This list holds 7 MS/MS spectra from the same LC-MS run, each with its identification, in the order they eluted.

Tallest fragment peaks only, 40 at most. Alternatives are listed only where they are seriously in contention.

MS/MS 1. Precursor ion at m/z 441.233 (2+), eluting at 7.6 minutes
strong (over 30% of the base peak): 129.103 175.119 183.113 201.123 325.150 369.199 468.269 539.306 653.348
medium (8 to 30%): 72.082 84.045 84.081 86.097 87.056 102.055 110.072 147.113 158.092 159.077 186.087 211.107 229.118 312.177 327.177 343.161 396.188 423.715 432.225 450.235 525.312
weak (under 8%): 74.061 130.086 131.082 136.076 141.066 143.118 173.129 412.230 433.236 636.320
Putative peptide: EVNAVGHR
Match probability: 99%
Close rivals: none found
Bond coverage: 6 of 7
Fragment annotation: 201.123: a2 | 369.199: y3 | 468.269: y4 | 325.150: b3-18 | 653.348: y6 | 175.119: y1 | 539.306: y5 | 396.188: b4-18 | 110.072: imm. H | 72.082: imm. V | 211.107: b2-18 | 102.055: a1 | 432.225: precursor-18^2 | 186.087: internal-NA | 229.118: b2 | 87.056: imm. N | 158.092: y1-17 | 84.045: imm. E-18 | 327.177: y6^2 | 343.161: b3 | 312.177: y2 | 636.320: y6-17

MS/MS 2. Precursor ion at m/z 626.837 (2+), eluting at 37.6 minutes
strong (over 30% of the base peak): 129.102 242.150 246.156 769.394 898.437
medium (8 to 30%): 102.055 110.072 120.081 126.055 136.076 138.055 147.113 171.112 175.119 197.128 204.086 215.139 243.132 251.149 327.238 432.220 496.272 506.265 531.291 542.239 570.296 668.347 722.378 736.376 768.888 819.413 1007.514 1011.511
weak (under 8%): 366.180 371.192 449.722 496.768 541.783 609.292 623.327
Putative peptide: LGAIETHVADAR
Match probability: 99%
Close rivals: none found
Bond coverage: 10 of 11
Fragment annotation: 246.156: y2 | 242.150: b3 | 898.437: y8 | 769.394: y7 | 668.347: y6 | 175.119: y1 | 171.112: b2 | 215.139: internal-IE-28 | 1007.514: b10 | 531.291: y5 | 432.220: y4 | 570.296: y11^2 | 110.072: imm. H | 243.132: internal-IE | 506.265: y9^2 | 102.055: imm. E | 722.378: b7 | 541.783: y10^2 | 449.722: y8^2 | 371.192: internal-GAIE

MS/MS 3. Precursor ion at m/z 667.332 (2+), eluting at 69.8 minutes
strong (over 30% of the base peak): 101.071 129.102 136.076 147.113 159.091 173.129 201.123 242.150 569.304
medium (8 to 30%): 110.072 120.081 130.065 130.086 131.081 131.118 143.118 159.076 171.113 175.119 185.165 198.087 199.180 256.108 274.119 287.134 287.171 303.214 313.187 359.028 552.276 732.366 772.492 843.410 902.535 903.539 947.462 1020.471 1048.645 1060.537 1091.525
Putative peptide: WSLGSAYPPNNK
Match probability: 90%
Close rivals: none found
Bond coverage: 5 of 11
Fragment annotation: 569.304: y5 | 129.102: y1-18 | 159.091: imm. W | 136.076: imm. Y | 147.113: y1 | 947.462: y9 | 274.119: b2 | 130.086: y1-17 | 732.366: y6 | 256.108: b2-18 | 1060.537: y10 | 552.276: y5-17

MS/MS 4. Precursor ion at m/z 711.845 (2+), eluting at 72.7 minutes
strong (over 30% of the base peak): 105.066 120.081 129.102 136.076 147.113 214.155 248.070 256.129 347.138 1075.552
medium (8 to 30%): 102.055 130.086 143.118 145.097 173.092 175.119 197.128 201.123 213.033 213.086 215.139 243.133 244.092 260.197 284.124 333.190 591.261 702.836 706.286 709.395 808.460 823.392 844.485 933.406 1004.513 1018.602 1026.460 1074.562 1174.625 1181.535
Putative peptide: QITFNIDGEEEK
Match probability: 90%
Close rivals: none found
Bond coverage: 5 of 11
Fragment annotation: 129.102: y1-18 | 120.081: imm. F | 147.113: y1 | 214.155: a2 | 1181.535: y10 | 702.836: precursor-18^2 | 130.086: y1-17 | 591.261: y5 | 706.286: y6 | 933.406: y8 | 102.055: imm. E

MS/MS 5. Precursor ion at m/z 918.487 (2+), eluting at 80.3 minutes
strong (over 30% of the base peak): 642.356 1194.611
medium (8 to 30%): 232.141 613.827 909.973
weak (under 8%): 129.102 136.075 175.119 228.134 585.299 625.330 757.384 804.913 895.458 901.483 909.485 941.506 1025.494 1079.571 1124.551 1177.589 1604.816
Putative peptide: NLGPLDREAIDPALEGR
Match probability: 90%
Close rivals: none found
Bond coverage: 7 of 16
Fragment annotation: 642.356: y6 | 1194.611: b11 | 909.973: precursor-17^2 | 613.827: y11^2 | 232.141: y2 | 1177.589: b11-17 | 175.119: y1 | 909.485: precursor-18^2 | 1604.816: b15 | 757.384: y7 | 625.330: y6-17 | 1079.571: b10 | 804.913: y15^2 | 895.458: b8 | 228.134: b2 | 941.506: y9

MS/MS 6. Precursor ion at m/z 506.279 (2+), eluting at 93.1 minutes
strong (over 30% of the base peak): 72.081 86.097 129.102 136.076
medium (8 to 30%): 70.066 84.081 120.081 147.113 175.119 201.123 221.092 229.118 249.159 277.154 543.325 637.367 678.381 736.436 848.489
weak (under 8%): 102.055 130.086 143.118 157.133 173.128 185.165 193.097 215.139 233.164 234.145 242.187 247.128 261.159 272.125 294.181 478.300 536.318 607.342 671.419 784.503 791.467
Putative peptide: YGIAEALFK
Match probability: 99%
Close rivals: none found
Bond coverage: 7 of 8
Fragment annotation: 86.097: imm. L/I | 136.076: imm. Y | 129.102: y1-18 | 678.381: y6 | 120.081: imm. F | 221.092: b2 | 277.154: y2-17 | 147.113: y1 | 848.489: y8 | 84.081: imm. K-17 | 294.181: y2 | 261.159: internal-LF | 607.342: y5 | 193.097: a2 | 130.086: y1-17 | 233.164: internal-LF-28 | 791.467: y7 | 102.055: imm. E | 272.125: internal-AEA | 478.300: y4

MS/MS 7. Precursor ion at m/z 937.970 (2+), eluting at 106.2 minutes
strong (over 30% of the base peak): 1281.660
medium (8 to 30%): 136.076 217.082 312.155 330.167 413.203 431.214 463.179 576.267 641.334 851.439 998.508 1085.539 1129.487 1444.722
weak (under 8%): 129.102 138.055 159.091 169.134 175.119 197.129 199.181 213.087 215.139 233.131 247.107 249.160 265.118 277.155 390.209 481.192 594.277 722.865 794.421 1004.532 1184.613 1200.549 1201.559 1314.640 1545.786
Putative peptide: TDITYPVSFGGFTVQSR
Match probability: 99%
Close rivals: none found
Bond coverage: 11 of 16
Fragment annotation: 1281.660: y12 | 413.203: b4-18 | 1085.539: y10 | 851.439: y8 | 312.155: b3-18 | 431.214: b4 | 998.508: y9 | 136.076: imm. Y | 1444.722: y13 | 330.167: b3 | 217.082: b2 | 641.334: y12^2 | 576.267: b5-18 | 1545.786: y14 | 197.129: internal-PV | 1184.613: y11 | 169.134: internal-PV-28 | 722.865: y13^2 | 175.119: y1 | 247.107: internal-TY-18 | 594.277: b5 | 215.139: internal-IT | 794.421: y7 | 265.118: internal-TY | 390.209: y3

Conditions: Proteolysis: trypsin.